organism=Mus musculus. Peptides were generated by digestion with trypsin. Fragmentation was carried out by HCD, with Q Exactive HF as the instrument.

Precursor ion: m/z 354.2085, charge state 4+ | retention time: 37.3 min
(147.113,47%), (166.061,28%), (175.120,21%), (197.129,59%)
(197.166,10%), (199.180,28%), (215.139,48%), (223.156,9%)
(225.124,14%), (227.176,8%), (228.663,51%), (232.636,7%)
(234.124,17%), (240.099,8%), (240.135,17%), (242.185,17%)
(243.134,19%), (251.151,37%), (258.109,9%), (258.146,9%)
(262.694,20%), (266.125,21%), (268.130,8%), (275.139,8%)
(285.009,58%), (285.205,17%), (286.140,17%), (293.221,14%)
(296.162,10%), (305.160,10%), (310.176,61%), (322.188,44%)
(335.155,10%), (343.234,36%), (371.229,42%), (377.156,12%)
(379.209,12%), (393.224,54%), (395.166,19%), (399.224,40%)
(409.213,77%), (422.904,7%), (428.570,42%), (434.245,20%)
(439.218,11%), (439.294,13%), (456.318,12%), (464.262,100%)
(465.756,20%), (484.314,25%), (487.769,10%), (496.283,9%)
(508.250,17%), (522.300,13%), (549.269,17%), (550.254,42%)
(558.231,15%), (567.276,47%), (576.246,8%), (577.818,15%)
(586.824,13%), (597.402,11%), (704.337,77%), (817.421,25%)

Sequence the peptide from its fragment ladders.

A precursor at m/z 354.2085 with charge 4+ means a neutral mass of 1412.805 Da.

Here is the y series, read from the C-terminus and starting from water plus a proton (19.018):
y1 147.113: +128.095 = K
y2 310.176: +163.063 = Y
y3 439.218: +129.042 = E
y4 567.276: +128.058 = Q
y5 704.337: +137.061 = H
y6 817.421: +113.084 = L/I
From the final y ion to the whole peptide (MH+): 596.39 = a gap, left open

The b-ion series, read from the N-terminus, with a start of 1.007 (one proton):
b2 242.185: +241.178 = perhaps K + L/I (order unknown)
b3 371.229: +129.044 = E
b4 484.314: +113.085 = L/I
b5 597.402: +113.088 = L/I

These steps get as far as <241.178>ELLLHQEYK, leaving the gaps open. L is written for L/I.

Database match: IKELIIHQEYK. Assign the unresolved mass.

241.178: IK, 241.179 by calculation
Calculated mass 1412.803 Da; observed 1412.805 Da.

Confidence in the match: 99%
Identified fragments:
  704.34 y_5
  409.21 y_6++
  310.18 y_2
  147.11 y_1
  567.28 y_4
  371.23 b_3
  550.25 y_4-NH3
  343.23 a_3
  484.31 b_4
  817.42 y_6
  434.25 y_10+++
  465.76 y_7++
  395.17 int(HQE)
  242.19 b_2
  508.25 int(IHQE)
  549.27 y_4-H2O
  558.23 int(HQEY)
  577.82 y_9-H2O++
  522.30 y_8++
  586.82 y_9++
  379.21 int(IHQ)
  456.32 a_4
  377.16 int(HQE-H2O)
  597.40 b_5
  439.22 y_3
  275.14 y_4-H2O++